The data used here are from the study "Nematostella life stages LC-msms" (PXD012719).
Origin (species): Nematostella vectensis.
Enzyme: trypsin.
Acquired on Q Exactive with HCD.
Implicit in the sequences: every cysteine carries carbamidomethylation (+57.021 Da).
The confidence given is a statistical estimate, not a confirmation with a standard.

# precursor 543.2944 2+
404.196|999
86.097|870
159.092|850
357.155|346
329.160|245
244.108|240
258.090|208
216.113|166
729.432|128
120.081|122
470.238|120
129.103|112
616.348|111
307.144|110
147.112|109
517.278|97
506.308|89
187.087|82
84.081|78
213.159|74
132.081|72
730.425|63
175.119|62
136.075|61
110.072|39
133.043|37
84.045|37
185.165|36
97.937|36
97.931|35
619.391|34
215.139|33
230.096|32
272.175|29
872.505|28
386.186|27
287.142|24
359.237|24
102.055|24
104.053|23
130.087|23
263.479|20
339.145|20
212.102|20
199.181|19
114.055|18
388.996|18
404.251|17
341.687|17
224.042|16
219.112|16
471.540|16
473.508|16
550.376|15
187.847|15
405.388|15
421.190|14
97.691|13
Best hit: (ac)-AGWIVIPCK
Confidence in the match: almost certain
Other candidates: none
PTMs: acetylation on the N-terminus
Elemental formula: C51H80N12O12S
Theoretical neutral mass: 1084.5739 Da
Error: +0.3 ppm
Bond coverage: 7 of 8
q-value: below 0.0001
From protein: BRO1 domain-containing protein (NEMVEDRAFT_v1g181204, A7RRP2)
Taxon: Nematostella vectensis
Observed mass: 1084.574 Da
Order not fixed by the main ion series: G2-W3
Fragment assignments:
m/z 404.20: y3
m/z 86.10: imm(L/I)
m/z 159.09: imm(W)
m/z 357.16: b3
m/z 329.16: a3
m/z 244.11: int GW
m/z 258.09: int PC
m/z 216.11: int GW-CO
m/z 729.43: y6
m/z 470.24: b4
m/z 129.10: y1-H2O
m/z 616.35: y5
m/z 307.14: y2
m/z 147.11: y1
m/z 517.28: y4
m/z 84.08: imm(K-NH3)
m/z 213.16: int IV
m/z 133.04: imm(C(cam))
m/z 185.17: int IV-CO
m/z 230.10: int PC-CO
m/z 386.19: y3-H2O
m/z 130.09: y1-NH3
m/z 339.15: b3-H2O
m/z 114.06: b1